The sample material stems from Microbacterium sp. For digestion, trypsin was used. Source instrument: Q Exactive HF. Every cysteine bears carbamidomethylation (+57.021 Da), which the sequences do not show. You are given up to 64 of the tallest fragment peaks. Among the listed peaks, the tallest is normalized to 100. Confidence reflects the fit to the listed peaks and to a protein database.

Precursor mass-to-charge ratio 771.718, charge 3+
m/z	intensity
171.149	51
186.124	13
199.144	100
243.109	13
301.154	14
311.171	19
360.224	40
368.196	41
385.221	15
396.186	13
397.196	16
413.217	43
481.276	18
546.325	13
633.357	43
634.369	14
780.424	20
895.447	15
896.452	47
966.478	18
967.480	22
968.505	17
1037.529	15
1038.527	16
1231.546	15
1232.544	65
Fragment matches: b3 243.11, y3 360.22, a5 385.22, b5-NH3 396.19, b5 413.22, y5 546.33, y6 633.36, y7 780.42, y8 895.45, y9 966.48, y9 M+1 967.48, y10 1037.53, y10 M+1 1038.53
Likeliest peptide: GGQGLIGYIDSSQAADFSSVNVK (probable)
Mods: none | Explained intensity: 40% | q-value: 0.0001 | Residues the ladder does not order: G1-Q3, G4-L5, I6-Q13, S19-V20, N21-K23